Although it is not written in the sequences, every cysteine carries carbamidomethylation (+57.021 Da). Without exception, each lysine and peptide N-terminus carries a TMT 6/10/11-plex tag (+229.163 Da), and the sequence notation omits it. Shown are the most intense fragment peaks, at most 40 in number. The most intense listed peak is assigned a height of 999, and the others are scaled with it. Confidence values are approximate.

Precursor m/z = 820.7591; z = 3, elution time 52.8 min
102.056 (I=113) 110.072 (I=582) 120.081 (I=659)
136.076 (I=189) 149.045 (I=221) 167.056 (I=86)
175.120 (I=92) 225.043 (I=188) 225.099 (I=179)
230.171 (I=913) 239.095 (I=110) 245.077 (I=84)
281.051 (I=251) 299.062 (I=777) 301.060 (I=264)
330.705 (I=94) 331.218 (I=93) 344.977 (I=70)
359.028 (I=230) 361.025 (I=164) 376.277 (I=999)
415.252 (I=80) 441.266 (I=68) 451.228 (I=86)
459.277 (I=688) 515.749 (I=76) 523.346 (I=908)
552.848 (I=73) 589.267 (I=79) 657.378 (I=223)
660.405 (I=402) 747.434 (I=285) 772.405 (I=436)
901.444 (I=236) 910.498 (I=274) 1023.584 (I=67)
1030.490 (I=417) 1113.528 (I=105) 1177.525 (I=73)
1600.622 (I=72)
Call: TQPTDEEM[Oxidation]LFIYSHFK (0.99)
Mods: oxidation on M8
Formula: C107[13C]8H172N22[15N]2O33S
Theoretical neutral mass: 2459.2448 Da
Precursor error: +4.3 ppm
Share of listed intensity explained: 73%
Bonds covered: 13 of 15
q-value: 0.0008
Protein match: Acyl-CoA-binding protein (Dbi, P31786)
Interpreted peaks:
102.056 (I=113)[E immonium] 110.072 (I=582)[H immonium] 120.081 (I=659)[F immonium]
136.076 (I=189)[Y immonium] 149.045 (I=221)[none] 167.056 (I=86)[none]
175.120 (I=92)[none] 225.043 (I=188)[none] 225.099 (I=179)[int(SH)]
230.171 (I=913)[intact tag] 239.095 (I=110)[none] 245.077 (I=84)[int(DE)]
281.051 (I=251)[none] 299.062 (I=777)[none] 301.060 (I=264)[none]
330.705 (I=94)[y3^2+] 331.218 (I=93)[b1] 344.977 (I=70)[none]
359.028 (I=230)[none] 361.025 (I=164)[none] 376.277 (I=999)[y1]
415.252 (I=80)[none] 441.266 (I=68)[b2-H2O] 451.228 (I=86)[none]
459.277 (I=688)[b2] 515.749 (I=76)[none] 523.346 (I=908)[y2]
552.848 (I=73)[none] 589.267 (I=79)[none] 657.378 (I=223)[b4]
660.405 (I=402)[y3] 747.434 (I=285)[y4] 772.405 (I=436)[b5]
901.444 (I=236)[b6] 910.498 (I=274)[y5] 1023.584 (I=67)[y6]
1030.490 (I=417)[b7] 1113.528 (I=105)[b8-CH4SO] 1177.525 (I=73)[b8]
1600.622 (I=72)[none]

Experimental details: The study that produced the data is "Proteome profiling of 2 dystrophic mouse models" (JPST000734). Origin (species): Mus musculus. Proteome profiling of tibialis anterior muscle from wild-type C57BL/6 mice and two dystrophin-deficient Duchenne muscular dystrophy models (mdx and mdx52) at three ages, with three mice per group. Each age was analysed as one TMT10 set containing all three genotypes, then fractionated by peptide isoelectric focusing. The protease here was trypsin. Tandem mass spectra were obtained on Q Exactive by means of HCD fragmentation.